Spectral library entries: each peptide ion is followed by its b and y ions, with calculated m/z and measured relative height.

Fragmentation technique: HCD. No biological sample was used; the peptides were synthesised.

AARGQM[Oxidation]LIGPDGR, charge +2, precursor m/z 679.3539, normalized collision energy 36
232.140(100) "y2"
501.242(21) "y5"
175.119(10) "y1"
614.326(10) "y6"
1126.567(10) "b11"
727.410(7) "y7"
299.183(6) "b3"
857.466(5) "b8"
143.081(4) "b2"
444.220(4) "y4"
356.204(2) "b4"
914.488(2) "b9"
744.382(1) "b7"
1059.525(1) "y10"

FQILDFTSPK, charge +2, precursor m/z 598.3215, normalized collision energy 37
276.134(100) "b2"
244.166(76) "y2"
920.509(40) "y8"
331.198(39) "y3"
807.425(38) "y7"
694.341(28) "y6"
579.314(27) "y5"
432.245(16) "y4"
147.113(12) "y1"
389.218(8) "b3"
1048.567(2) "y9"

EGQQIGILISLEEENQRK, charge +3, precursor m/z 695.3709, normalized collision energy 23
764.920(100) "y13(2+)"
821.462(24) "y14(2+)"
885.491(15) "y15(2+)"
679.867(13) "y11(2+)"
736.409(5) "y12(2+)"
556.273(4) "b5"
623.325(4) "y10(2+)"
315.130(2) "b3"
443.188(2) "b4"
566.783(2) "y9(2+)"
949.521(1) "y16(2+)"

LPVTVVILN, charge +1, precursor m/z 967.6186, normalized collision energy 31
609.397(100) "b6"
510.329(41) "b5"
722.481(25) "b7"
411.260(19) "b4"
310.213(13) "b3"
211.144(10) "b2"

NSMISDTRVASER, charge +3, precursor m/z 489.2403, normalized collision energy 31
567.299(100) "y10(2+)"
409.728(90) "y7(2+)"
632.819(71) "y11(2+)"
510.757(69) "y9(2+)"
676.335(26) "y12(2+)"
202.082(15) "b2"
175.119(12) "y1"
333.123(10) "b3"
467.241(7) "y8(2+)"
561.299(4) "y5"
462.231(3) "y4"
359.204(1) "y6(2+)"
391.194(1) "y3"
1004.483(1) "b9"

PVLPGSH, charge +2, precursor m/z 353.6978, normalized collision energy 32
397.183(100) "y4"
156.077(79) "y1"
197.128(59) "b2"
243.109(32) "y2"
300.130(23) "y3"
510.267(19) "y5"
310.213(3) "b3"
199.095(2) "y4(2+)"
609.336(2) "y6"

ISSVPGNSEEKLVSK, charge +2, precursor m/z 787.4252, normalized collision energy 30
1187.627(100) "y11"
594.317(89) "y11(2+)"
288.155(11) "b3"
234.145(10) "y2"
201.123(8) "b2"
643.851(7) "y12(2+)"
730.883(7) "y14(2+)"
1090.574(6) "y10"
387.224(5) "b4"
687.367(4) "y13(2+)"
574.392(3) "y5"
703.435(3) "y6"
1340.706(3) "b13"
1373.727(3) "y13"
147.113(2) "y1"
333.213(2) "y3"
446.297(2) "y4"
545.791(2) "y10(2+)"
832.477(2) "y7"
919.509(2) "y8"
1033.552(2) "y9"
1286.695(1) "y12"

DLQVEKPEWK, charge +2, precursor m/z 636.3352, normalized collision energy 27
915.493(100) "y7"
357.177(82) "b3"
816.425(82) "y6"
333.192(73) "y2"
522.280(73) "y8(2+)"
559.287(64) "y4"
229.118(45) "b2"
578.822(36) "y9(2+)"
687.382(36) "y5"
939.478(36) "b8"
147.113(27) "y1"
456.245(27) "b4"
1043.552(27) "y8"
585.288(18) "b5"
1125.557(18) "b9"

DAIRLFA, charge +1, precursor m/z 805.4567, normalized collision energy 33
690.430(100) "y6"
456.257(44) "b4"
300.155(21) "b3"
716.409(16) "b6"
569.341(11) "b5"
619.393(10) "y5"
506.309(8) "y4"
187.071(5) "b2"